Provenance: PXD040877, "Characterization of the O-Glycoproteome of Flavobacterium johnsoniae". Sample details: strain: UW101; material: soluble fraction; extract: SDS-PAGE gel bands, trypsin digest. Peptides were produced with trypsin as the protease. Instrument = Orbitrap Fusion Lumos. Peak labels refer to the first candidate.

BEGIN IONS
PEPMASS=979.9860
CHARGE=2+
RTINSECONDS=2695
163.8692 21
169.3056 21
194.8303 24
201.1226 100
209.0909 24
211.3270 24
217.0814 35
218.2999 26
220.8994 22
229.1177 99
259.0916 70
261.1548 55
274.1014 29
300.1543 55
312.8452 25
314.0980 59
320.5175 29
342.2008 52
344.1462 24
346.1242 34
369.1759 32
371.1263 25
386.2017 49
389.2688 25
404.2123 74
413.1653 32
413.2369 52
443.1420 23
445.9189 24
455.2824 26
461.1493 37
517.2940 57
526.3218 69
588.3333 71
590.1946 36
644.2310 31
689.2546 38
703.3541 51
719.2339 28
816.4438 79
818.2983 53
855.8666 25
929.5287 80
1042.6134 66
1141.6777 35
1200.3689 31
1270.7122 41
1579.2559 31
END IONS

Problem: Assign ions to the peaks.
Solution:
201.1226	a2
217.0814	int SE
229.1177	b2
259.0916	int EE
261.1548	y2
300.1543	int LDA
342.2008	int EVI
344.1462	b3
346.1242	int SEE
386.2017	y3-H2O
404.2123	y3
413.1653	b4-H2O
413.2369	int LLDA
455.2824	int EVIL
461.1493	int EDSE
517.2940	y4
588.3333	y5
689.2546	b6
703.3541	y6
816.4438	y7
818.2983	b7
929.5287	y8
1042.6134	y9
1141.6777	y10
1270.7122	y11

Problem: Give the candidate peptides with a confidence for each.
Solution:
1. VEDSEEEVILLDAIE[Methyl]NK: 0.90

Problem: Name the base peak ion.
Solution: m/z 201.1226 is a2: the first 2 residues (VE), charge 1+, minus CO.

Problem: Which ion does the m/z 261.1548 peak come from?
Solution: The peak at m/z 261.1548 is assigned to y2, which represents the last 2 residues (NK), charge 1+.

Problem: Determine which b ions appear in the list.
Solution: b2, b3, b6 and b7.